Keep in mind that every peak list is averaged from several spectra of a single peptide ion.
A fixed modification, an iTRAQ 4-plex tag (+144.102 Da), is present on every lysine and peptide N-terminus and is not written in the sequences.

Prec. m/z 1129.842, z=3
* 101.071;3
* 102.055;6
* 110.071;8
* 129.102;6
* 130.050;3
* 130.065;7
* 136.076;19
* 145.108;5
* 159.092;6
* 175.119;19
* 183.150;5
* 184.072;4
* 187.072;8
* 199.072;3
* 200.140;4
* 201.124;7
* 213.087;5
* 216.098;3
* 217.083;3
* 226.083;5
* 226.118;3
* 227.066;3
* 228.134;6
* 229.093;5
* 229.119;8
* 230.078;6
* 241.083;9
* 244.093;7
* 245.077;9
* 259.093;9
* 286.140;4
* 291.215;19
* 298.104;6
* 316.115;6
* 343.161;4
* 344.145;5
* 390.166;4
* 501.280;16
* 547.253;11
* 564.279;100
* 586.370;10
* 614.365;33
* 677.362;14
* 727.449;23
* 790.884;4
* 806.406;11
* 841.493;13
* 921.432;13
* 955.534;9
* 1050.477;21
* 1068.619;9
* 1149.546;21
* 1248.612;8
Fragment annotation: {"175.119": "y1+ +R", "564.279": "y4+ +PYE", "677.362": "y5+ +I", "806.406": "y6+ +E", "921.432": "y7+ +D", "1050.477": "y8+ +E", "1149.546": "y9+ +V", "1248.612": "y10+ +V", "501.280": "b3+ +IEN", "614.365": "b4+ +L", "727.449": "b5+ +L", "841.493": "b6+ +N", "955.534": "b7+ +N", "1068.619": "b8+ +L", "547.253": "y4-NH3+", "586.370": "a4+", "187.072": "internal EG", "200.140": "internal NL-CO", "201.124": "internal LS", "216.098": "internal EN-CO", "217.083": "internal DE-CO", "226.083": "internal EN-H2O", "227.066": "internal DE-H2O", "228.134": "internal NL", "229.093": "internal NN", "229.119": "internal EV", "241.083": "internal EE-H2O", "244.093": "internal EN", "245.077": "internal DE", "259.093": "internal EE", "286.140": "internal GEV", "298.104": "internal EEG-H2O", "316.115": "internal EEG", "344.145": "internal VED", "390.166": "internal PYE", "102.055": "imm. E", "136.076": "imm. Y", "145.108": "tag ion"}
Match: IENLLNNLSS[Phospho]DEEEEGEVVEDEIPYER
Match confidence: uncertain, 50%
Other candidates: IENLLNNLS[Phospho]SDEEEEGEVVEDEIPYER [uncertain, 50%]
Localization is not certain.

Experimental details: The biological material was derived from Plasmodium falciparum. Which fragmentation method? HCD.